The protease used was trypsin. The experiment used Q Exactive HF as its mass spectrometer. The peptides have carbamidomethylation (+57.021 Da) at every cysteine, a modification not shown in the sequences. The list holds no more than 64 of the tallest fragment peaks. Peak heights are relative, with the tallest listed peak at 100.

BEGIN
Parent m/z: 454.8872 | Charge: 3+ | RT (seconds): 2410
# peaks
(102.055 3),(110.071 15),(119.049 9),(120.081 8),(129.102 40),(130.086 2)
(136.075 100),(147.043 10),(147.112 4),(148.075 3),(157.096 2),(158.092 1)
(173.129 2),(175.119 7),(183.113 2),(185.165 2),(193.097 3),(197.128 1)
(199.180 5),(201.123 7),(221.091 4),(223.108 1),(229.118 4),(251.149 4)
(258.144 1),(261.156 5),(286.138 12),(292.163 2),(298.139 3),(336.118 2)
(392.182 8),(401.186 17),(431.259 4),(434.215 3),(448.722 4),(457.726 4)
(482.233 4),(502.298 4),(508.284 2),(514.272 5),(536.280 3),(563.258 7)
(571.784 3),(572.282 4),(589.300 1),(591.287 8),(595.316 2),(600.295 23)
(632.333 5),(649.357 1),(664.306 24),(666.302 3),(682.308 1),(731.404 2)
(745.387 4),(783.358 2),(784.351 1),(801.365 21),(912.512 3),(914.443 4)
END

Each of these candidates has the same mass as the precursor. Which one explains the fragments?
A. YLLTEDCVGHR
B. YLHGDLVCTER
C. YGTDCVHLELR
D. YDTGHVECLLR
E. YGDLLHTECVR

Option E: YGDLLHTECVR. For the b and y ions, the match counts are 2 for A, 3 for B, 4 for C, 2 for D and 13 for E.

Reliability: 99%
Labelled peaks: 102.06 -> imm(E), 110.07 -> imm(H), 136.08 -> imm(Y), 158.09 -> y1-NH3, 175.12 -> y1, 193.10 -> a2, 201.12 -> internal-DL-CO, 221.09 -> b2, 229.12 -> internal-DL, 251.15 -> internal-LH, 286.14 -> internal-GDL, 336.12 -> b3, 392.18 -> y6-H2O++, 401.19 -> y6++, 434.22 -> y3, 448.72 -> y7-H2O++, 457.73 -> y7++, 514.27 -> y8++, 563.26 -> y4, 571.78 -> y9++, 572.28 -> y9++ M+1, 591.29 -> y10-H2O++, 600.30 -> y10++, 664.31 -> y5, 783.36 -> y6-H2O, 801.37 -> y6, 914.44 -> y7